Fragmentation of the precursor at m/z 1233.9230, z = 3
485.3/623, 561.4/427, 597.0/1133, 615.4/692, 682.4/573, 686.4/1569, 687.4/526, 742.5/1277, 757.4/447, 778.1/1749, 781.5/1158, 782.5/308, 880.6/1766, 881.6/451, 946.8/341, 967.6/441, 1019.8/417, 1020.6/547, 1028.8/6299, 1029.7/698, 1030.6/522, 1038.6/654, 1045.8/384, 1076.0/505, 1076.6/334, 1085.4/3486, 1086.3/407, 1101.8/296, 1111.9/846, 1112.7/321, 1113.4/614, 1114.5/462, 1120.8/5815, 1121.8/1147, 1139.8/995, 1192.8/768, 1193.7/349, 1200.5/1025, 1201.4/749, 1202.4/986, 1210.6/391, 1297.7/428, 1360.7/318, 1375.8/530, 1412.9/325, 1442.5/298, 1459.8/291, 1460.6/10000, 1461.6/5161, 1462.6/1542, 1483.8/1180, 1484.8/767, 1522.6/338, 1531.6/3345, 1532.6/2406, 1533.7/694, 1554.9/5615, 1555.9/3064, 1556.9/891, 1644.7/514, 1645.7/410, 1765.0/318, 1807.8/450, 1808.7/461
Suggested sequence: [+304.2071]-YTIVVSATASDAAPLQYLAPYSGC[+47.9847]SM[+15.9949]GEYFR (80%); another sequence or form (20%)
Marked peaks: 485.3 y3 | 682.4 b3 | 742.5 b12++ | 778.1 b13++ | 781.5 b4 | 782.5 b4 13C | 880.6 b5 | 881.6 b5 13C | 967.6 b6 | 1020.6 b7-H2O | 1028.8 b17++ | 1038.6 b7 | 1085.4 b18++ | 1111.9 b19-H2O++ | 1113.4 y9 | 1114.5 y9 13C | 1120.8 b19++ | 1139.8 b8 | 1192.8 b9-H2O | 1193.7 b9-H2O 13C | 1200.5 y10 | 1201.4 y10 13C | 1202.4 y21++ | 1210.6 b9 | 1297.7 b10 | 1412.9 b11 | 1442.5 y12-H2O | 1460.6 y12 | 1461.6 y12 13C | 1483.8 b12 | 1484.8 b12 13C | 1531.6 y13 | 1532.6 y13 13C | 1554.9 b13 | 1555.9 b13 13C | 1644.7 y14 | 1645.7 y14 13C | 1765.0 b15 | 1807.8 y15 | 1808.7 y15 13C

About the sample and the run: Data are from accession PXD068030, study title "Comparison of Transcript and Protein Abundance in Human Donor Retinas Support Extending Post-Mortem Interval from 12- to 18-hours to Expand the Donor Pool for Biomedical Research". The sample originates from Homo sapiens. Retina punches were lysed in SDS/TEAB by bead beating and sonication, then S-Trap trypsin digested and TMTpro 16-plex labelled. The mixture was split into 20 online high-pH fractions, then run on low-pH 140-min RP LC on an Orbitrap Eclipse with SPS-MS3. Sample conditions: material: retina (macular punch inferior to fovea); mixed in multiplex: post-mortem interval 12 h and 18 h, 7 donors; fraction: high pH fraction 29% acetonitrile. The peptides result from digestion with trypsin. Note that the data were acquired on Orbitrap Eclipse with CID fragmentation. Low-resolution MS/MS; allow 0.5 m/z on fragment masses.